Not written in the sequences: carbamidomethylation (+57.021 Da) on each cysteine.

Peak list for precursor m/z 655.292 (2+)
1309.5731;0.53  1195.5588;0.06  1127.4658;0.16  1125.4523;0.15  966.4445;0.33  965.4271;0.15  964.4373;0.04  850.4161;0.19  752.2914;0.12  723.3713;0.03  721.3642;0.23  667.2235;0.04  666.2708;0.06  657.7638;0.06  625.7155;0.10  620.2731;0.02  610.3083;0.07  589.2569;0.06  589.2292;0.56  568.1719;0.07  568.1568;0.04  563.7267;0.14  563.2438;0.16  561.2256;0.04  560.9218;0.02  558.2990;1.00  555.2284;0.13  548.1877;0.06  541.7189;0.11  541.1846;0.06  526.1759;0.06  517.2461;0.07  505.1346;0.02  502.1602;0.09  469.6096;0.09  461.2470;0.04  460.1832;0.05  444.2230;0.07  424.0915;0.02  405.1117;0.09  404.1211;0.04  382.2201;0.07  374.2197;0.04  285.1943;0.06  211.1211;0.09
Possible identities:
1. AICDQ[+0.9840]YPSAQR: secure
PTMs: deamidation on Q5 | Formula: C54H84N16O20S | Monoisotopic mass: 1308.5769 Da | Backbone bonds with an ion: 7 of 10 | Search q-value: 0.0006 | Stretches of unproven order: A1-I2, A9-R11
Peaks accounted for:
1309.5731;0.53(?)  1195.5588;0.06(?)  1127.4658;0.16(?)  1125.4523;0.15(y_9+)  966.4445;0.33(?)  965.4271;0.15(y_8+)  964.4373;0.04(?)  850.4161;0.19(y_7+)  752.2914;0.12(b_6+)  723.3713;0.03(?)  721.3642;0.23(y_6+)  667.2235;0.04(?)  666.2708;0.06(?)  657.7638;0.06(?)  625.7155;0.10(?)  620.2731;0.02(?)  610.3083;0.07(?)  589.2569;0.06(?)  589.2292;0.56(b_5+)  568.1719;0.07(internal CDQ[+0.9840]Y)  568.1568;0.04(?)  563.7267;0.14(?)  563.2438;0.16(y_9++)  561.2256;0.04(?)  560.9218;0.02(?)  558.2990;1.00(y_5+)  555.2284;0.13(?)  548.1877;0.06(?)  541.7189;0.11(?)  541.1846;0.06(?)  526.1759;0.06(?)  517.2461;0.07(?)  505.1346;0.02(?)  502.1602;0.09(?)  469.6096;0.09(?)  461.2470;0.04(y_4+)  460.1832;0.05(b_4+)  444.2230;0.07(y_4-NH3+)  424.0915;0.02(?)  405.1117;0.09(?)  404.1211;0.04(?)  382.2201;0.07(?)  374.2197;0.04(y_3+)  285.1943;0.06(?)  211.1211;0.09(?)

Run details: The sample comes from Caulobacter vibrioides NA1000. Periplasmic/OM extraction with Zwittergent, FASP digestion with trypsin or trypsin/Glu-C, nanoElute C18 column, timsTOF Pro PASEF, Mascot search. Sample conditions: strain: NA1000; medium: PYE. Cleavage enzyme: trypsin. The data come from timsTOF Pro.